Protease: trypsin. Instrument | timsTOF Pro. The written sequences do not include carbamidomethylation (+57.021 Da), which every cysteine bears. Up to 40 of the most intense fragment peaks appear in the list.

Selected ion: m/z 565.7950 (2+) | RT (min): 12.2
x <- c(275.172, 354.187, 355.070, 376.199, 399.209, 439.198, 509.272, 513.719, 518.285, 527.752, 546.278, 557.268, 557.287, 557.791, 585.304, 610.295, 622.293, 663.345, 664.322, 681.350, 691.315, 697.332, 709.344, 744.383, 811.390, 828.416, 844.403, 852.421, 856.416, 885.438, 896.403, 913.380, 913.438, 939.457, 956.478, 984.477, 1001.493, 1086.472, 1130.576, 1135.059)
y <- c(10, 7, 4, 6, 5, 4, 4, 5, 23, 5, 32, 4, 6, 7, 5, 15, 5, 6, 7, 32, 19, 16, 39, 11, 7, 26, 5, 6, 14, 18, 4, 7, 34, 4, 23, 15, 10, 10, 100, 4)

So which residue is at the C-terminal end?
Lysine (K)

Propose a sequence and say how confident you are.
{"RQNFYFGAK": 0.99}

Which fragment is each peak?
y3 275.172
y5 585.304
b3 399.209
b4 546.278
b5 709.344
b6 856.416
b7 913.438
b8 984.477
b7-NH3 896.403
a4 518.285
a5 681.350
a6 828.416
a7 885.438
a8 956.478
p-NH3(2+) 557.268
p 1130.576
int(YFGA) 439.198

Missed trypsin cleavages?
Yes, 1; the enzyme did not cut after R1.